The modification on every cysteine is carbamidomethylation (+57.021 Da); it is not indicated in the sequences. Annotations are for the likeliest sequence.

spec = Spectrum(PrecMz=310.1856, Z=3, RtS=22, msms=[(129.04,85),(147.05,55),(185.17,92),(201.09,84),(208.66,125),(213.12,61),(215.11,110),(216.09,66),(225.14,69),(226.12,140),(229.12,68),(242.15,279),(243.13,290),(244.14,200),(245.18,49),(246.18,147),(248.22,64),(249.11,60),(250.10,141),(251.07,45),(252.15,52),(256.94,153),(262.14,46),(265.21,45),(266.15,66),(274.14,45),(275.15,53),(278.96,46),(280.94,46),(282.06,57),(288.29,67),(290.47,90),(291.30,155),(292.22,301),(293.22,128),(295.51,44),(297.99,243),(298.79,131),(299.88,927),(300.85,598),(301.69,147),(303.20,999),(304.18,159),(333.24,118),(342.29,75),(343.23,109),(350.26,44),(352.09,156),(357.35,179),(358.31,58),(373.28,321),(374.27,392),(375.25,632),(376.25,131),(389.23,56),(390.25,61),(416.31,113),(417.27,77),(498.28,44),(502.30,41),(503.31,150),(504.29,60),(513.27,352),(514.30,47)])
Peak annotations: y(1) +K 147.05; y(2) +V 246.18; y(3) +G 303.20; y(4) +L 416.31; y(4)^2 208.66; b(2) +KP 226.12; b(5) +ATD 513.27; b(5) M+1 514.30
Suggested sequence: KPATDLGVK
Confidence in the match: high, 95%
Mods: none
Elemental formula: C41H73N11O13
Theoretical neutral mass: 927.5389 Da
Precursor neutral mass: 927.535 Da
Order not fixed by the main ion series: K1-P2, A3-D5

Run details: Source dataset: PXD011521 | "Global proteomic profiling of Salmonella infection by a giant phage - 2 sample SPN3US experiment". The digesting enzyme was trypsin. Tandem mass spectra were obtained on LTQ Orbitrap Velos. Fragment m/z values are accurate only to about 0.5.